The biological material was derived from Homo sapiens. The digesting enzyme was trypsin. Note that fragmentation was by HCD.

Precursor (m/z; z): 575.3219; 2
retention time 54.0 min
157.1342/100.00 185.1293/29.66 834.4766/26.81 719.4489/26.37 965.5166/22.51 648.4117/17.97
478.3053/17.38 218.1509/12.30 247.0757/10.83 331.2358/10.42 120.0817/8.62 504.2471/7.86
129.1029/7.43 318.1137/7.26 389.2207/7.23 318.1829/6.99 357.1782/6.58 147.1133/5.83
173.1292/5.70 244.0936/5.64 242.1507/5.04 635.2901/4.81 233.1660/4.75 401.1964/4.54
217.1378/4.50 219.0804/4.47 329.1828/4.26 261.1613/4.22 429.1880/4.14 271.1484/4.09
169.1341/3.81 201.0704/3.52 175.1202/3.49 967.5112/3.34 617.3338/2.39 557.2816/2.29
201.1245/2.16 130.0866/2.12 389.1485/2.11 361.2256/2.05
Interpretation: AIMDAGIFIAK
Estimated probability: 99%
Alternatives: none found
Formula: C53H88N12O14S
Precursor error: +2.5 ppm
Source protein: Phosphatidylinositol-3-phosphate phosphatase MTMR7 (MTMR7, Q9Y216)
Residues: 315-325
Measured neutral mass: 1148.629 Da
Stretches of unproven order: A1-I2, G6-I7
Marked peaks: 120.0817 [imm(F)], 129.1029 [y1-H2O], 130.0866 [y1-NH3], 147.1133 [y1], 157.1342 [a2], 185.1293 [b2], 201.1245 [y2-NH3], 218.1509 [y2], 219.0804 [internal MD-CO], 233.1660 [internal IF-CO], 242.1507 [internal AGI], 244.0936 [internal DAG], 247.0757 [internal MD], 261.1613 [internal IF], 318.1137 [internal MDA], 318.1829 [internal GIF], 331.2358 [y3], 357.1782 [internal DAGI], 389.2207 [internal AGIF], 478.3053 [y4], 648.4117 [y6], 719.4489 [y7], 834.4766 [y8], 965.5166 [y9]